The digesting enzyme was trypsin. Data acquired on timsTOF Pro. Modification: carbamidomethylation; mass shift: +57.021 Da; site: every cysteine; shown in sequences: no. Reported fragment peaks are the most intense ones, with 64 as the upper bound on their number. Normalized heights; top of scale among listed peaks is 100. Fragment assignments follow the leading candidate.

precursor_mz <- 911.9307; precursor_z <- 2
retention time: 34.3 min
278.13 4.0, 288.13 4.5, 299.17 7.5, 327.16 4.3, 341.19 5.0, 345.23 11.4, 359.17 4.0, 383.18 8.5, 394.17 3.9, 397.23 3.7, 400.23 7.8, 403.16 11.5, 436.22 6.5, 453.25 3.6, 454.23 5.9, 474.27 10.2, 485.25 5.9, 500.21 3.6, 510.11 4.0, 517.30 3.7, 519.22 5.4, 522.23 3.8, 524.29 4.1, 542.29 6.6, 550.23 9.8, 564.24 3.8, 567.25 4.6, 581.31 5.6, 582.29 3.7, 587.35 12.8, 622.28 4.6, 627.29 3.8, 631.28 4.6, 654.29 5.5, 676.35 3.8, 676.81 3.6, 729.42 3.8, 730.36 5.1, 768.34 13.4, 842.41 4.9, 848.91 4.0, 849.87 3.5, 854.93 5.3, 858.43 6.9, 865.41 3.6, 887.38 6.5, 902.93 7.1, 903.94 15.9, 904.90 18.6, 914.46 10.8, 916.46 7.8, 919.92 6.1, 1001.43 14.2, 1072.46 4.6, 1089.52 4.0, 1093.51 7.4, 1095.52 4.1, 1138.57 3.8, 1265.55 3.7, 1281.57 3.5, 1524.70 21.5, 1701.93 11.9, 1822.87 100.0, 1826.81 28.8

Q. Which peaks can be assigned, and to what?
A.
345.23 y3+
474.27 y4+
587.35 y5+
729.42 y7+
1093.51 y10+
1281.57 y12+
676.81 y13++
1524.70 y15+
299.17 b3+
400.23 b4+
542.29 b6+
730.36 b8+
453.25 b5-H2O+
454.23 b5-NH3+
524.29 b6-H2O+
581.31 b7-H2O+
582.29 b7-NH3+
902.93 parent-H2O++

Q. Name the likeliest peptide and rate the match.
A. QAVTAAGMGCM(+15.99)AALEAVR (98%)

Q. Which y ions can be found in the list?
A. y3, y4, y5, y7, y10, y12, y13 and y15.

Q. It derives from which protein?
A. Thioredoxin reductase (CCNA_02964, A0A0H3CAF0), residues 293 to 310.

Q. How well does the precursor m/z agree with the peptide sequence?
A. A theoretical m/z of 911.9341 puts the error at -3.7 ppm.

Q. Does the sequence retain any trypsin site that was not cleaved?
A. Count: 0.